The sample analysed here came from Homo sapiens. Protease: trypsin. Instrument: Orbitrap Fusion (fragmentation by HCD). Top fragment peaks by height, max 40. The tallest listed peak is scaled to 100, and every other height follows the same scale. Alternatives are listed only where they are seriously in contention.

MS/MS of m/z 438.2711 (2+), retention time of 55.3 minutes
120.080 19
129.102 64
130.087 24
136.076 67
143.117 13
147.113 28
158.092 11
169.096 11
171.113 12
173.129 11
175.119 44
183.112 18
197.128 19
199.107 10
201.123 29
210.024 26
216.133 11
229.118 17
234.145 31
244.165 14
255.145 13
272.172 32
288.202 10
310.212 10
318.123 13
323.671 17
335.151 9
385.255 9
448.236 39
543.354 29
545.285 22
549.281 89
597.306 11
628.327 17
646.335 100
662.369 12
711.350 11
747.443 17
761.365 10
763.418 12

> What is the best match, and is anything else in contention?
{"KGFPVLSK": "very strong"}

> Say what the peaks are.
| m/z | ion |
|---|---|
| 147.113 | y1 |
| 234.145 | y2 |
| 543.354 | y5 |
| 747.443 | y7 |
| 129.102 | y1-H2O |
| 130.087 | y1-NH3 |
| 216.133 | y2-H2O |
| 169.096 | b2-NH3 |
| 120.080 | imm(F) |
Probable co-eluting peptide: IDPTLC(+57.02)R/2 at m/z 437.73, with y1 175.119, b2 229.118, y2 335.151, y3 448.236, y4 549.281, y5 646.335, y6 761.365